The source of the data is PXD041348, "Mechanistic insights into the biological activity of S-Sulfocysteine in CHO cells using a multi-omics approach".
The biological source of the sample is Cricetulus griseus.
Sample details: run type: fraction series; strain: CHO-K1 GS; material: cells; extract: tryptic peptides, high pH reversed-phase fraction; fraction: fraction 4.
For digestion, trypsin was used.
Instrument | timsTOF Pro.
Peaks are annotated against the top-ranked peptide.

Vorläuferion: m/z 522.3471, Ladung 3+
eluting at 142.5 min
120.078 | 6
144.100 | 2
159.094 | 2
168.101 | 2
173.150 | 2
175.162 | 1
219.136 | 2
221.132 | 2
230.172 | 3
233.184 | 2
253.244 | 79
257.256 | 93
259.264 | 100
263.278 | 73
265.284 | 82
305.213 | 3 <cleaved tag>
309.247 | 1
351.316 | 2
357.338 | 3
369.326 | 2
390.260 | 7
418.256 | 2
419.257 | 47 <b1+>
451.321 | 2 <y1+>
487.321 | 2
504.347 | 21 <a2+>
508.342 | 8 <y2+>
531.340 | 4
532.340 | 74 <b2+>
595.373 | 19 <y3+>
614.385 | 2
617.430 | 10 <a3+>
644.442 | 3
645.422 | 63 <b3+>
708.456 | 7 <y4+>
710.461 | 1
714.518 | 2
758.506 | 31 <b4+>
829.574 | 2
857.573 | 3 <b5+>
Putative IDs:
1. (+304.21)-NIILVLSGK(+304.21) (confidence 0.99)
Mods: a TMTpro tag on the N-terminus and a TMTpro tag on K9
Chemical formula: C60[13C]14H131N13[15N]4O18
Calculated monoisotopic mass: 1564.0209 Da
Precursor error: -0.9 ppm
Matched intensity: 38%
Bond coverage: 8 of 8
From protein: Cytosolic Fe-S cluster assembly factor NUBP2 (NUBP2, A0A8C2N5J4)
Organism: Cricetulus griseus
Residues whose order the peaks leave open: none